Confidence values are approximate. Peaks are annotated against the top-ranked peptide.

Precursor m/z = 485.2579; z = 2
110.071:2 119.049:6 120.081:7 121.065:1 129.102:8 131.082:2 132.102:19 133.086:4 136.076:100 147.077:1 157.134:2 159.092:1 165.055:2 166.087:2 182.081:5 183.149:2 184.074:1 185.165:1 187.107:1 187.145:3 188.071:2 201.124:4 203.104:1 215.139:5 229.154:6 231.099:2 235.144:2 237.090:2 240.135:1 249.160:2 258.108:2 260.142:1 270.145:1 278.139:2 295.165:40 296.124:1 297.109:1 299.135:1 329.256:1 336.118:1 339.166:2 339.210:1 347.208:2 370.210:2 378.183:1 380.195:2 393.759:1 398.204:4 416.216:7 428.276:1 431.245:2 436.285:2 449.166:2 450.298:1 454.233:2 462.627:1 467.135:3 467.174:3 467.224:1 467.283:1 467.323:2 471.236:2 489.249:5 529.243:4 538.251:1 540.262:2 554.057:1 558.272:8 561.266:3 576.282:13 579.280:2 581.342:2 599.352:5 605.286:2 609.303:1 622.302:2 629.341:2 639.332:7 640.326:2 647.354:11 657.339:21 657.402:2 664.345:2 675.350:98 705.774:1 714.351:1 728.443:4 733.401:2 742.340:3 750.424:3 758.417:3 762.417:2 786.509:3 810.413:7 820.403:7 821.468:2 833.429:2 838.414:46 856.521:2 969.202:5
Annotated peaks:
* 132.102 = y1
* 136.076 = imm Y
* 187.107 = int(SV)
* 260.142 = b2
* 295.165 = y2
* 471.236 = b5-H2O
* 489.249 = b5
* 558.272 = b6-H2O
* 576.282 = b6
* 639.332 = y6
* 647.354 = a7
* 657.339 = b7-H2O
* 675.350 = b7
* 810.413 = a8
* 820.403 = b8-H2O
* 838.414 = b8
Best hit: KMAGTSVYL, near certain, 99%
Calculated monoisotopic mass: 968.5001 Da
Protein match: L-serine dehydratase/L-threonine deaminase (SDS, P20132)
Protein positions: 21-29
Protein's organism: Homo sapiens
Neutral mass: 968.501 Da

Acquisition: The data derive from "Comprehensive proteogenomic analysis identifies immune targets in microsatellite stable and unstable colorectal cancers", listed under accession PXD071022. Sampled organism(s): Homo sapiens. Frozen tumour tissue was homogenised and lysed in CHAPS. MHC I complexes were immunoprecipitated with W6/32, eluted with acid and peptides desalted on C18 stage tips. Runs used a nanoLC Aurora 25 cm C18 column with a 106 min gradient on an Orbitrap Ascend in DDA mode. Experimental condition: material: primary tumor tissue (colon); clinical group: colorectal signet ring cell carcinoma; extract: HLA class I peptides (W6/32 immunoprecipitation). Protease: none. The experiment used Orbitrap Ascend as its mass spectrometer.